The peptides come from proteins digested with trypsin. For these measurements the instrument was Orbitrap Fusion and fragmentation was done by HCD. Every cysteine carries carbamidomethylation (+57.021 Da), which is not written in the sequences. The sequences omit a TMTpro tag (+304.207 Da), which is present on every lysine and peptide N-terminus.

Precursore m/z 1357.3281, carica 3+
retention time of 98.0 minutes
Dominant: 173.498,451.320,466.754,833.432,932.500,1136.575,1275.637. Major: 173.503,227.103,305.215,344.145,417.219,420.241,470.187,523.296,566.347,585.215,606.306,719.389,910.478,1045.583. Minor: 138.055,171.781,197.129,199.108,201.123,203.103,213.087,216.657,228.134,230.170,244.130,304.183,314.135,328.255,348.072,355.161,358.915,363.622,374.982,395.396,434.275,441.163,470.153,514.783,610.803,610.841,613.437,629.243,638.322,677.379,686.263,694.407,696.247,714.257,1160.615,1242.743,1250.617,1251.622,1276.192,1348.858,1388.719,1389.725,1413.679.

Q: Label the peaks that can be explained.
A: 451.320 is y1; 566.347 is y2; 694.407 is y3; 910.478 is y5; 1136.575 is y7; 1250.617 is y8; 1413.679 is y9; 420.241 is b1; 606.306 is b3; 719.389 is b4; 833.432 is b5; 932.500 is b6; 1045.583 is b7; 1160.615 is b8; 1275.637 is b9; 1388.719 is b10; 677.379 is y3-NH3; 197.129 is int. VP; 199.108 is int. PE-CO; 227.103 is int. PE; 228.134 is int. LN; 314.135 is int. PES; 344.145 is int. LDD; 355.161 is int. PEQ; 470.187 is int. PEQD; 585.215 is int. PEQDD; 686.263 is int. PESEQD; 714.257 is int. PEQDDE; 305.215 is cleaved tag; 1251.622 is y8 M+1

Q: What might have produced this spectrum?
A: DGELNVLDDILTEVPEQDDELYNPESEQDK
Assignment confidence: 0.99